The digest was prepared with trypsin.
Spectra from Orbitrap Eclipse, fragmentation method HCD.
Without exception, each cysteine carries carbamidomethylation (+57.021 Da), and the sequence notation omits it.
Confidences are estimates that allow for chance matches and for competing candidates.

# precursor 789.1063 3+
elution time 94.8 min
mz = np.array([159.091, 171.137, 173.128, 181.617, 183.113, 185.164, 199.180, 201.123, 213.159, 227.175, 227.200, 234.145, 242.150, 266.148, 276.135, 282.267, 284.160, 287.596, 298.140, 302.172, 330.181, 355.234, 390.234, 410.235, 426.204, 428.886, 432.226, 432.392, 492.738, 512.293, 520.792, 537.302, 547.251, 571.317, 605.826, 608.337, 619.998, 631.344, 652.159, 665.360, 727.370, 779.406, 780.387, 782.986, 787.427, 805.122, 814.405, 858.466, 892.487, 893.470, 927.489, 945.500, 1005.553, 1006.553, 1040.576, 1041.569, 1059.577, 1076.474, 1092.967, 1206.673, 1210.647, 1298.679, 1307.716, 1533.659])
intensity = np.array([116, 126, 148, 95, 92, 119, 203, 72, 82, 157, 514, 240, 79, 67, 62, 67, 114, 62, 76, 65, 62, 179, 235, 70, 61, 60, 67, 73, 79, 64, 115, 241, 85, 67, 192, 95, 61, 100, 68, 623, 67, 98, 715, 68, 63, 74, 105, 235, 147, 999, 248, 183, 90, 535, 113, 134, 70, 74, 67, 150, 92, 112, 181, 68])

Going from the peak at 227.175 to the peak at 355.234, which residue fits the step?
They sit 128.059 apart, and that matches glutamine (Q) (residue mass 128.059).

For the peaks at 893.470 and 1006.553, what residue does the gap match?
The gap is 113.083, which matches leucine or isoleucine (L/I), residue mass 113.084.

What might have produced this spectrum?
1. LLQFEGGLSITSLIIN(+0.98)GAFGVSK 99%

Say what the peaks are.
  173.128 int(LS-CO)
  183.113 int(LS-H2O)
  199.180 a2
  201.123 int(LS)
  227.175 b2
  234.145 y2
  242.150 int(LQ)
  276.135 int(QF)
  284.160 int(SIT-H2O)
  302.172 int(SIT)
  355.234 b3
  390.234 y4
  537.302 y5
  608.337 y6
  631.344 b5
  665.360 y7
  727.370 b7-H2O
  780.387 y8
  858.466 b8
  893.470 y9
  927.489 b9-H2O
  945.500 b9
  1006.553 y10
  1040.576 b10-H2O
  1206.673 y12
  1307.716 y13